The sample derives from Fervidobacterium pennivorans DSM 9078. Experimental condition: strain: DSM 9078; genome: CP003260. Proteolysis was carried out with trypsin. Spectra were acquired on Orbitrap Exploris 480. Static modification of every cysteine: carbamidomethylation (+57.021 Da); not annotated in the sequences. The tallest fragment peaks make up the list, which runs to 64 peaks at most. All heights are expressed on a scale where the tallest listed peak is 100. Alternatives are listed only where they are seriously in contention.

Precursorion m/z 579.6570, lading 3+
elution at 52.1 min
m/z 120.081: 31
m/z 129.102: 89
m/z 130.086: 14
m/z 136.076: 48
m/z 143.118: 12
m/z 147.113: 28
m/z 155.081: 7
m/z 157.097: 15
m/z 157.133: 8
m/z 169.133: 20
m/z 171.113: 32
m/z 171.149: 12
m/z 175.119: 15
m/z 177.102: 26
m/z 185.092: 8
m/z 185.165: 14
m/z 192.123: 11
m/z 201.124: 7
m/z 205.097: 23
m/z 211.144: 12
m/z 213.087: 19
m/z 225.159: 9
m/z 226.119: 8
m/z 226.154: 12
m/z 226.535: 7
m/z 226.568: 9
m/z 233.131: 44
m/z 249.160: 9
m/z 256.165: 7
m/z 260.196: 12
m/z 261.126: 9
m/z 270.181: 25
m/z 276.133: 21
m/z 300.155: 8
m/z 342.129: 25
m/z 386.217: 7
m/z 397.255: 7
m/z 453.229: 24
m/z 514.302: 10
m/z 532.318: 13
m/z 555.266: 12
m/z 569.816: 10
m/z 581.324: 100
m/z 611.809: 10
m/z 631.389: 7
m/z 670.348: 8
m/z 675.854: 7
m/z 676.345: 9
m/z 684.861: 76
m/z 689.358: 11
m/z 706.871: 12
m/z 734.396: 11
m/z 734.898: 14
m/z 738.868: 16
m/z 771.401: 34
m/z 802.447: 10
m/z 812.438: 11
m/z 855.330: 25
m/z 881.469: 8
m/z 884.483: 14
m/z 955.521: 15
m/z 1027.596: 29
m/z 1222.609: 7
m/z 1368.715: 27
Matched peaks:
147.113  y1 +K
260.196  y2 +L
397.255  y3 +H
689.358  y5 +YE
802.447  y6 +I
1027.596  y8 +PK
514.302  y8 2+
1368.715  y11 +PDE
684.861  y11 2+
734.396  y12 2+ +V
812.438  y14 2+ +GV
171.113  b2 +IG
270.181  b3 +V
581.324  b6 +VPD
129.102  y1-H2O
130.086  y1-NH3
569.816  y9-H2O 2+
675.854  y11-H2O 2+
676.345  y11-NH3 2+
143.118  a2
157.097  internal GV
185.092  internal PD-CO
213.087  internal PD
226.154  internal PK
256.165  internal GVV
342.129  internal PDE
136.076  imm. Y
734.898  y12 2+ M+1
Best match: IGVVPDEPKIYEHLK
Posterior probability: 99%
Close rivals: none
Modifications: none; Formula: C81H129N19O23; Theoretical neutral mass: 1735.9509 Da; Error: -1.0 ppm; Species: Fervidobacterium pennivorans; Stretches of unproven order: P5-D6, P8-K9, Y11-E12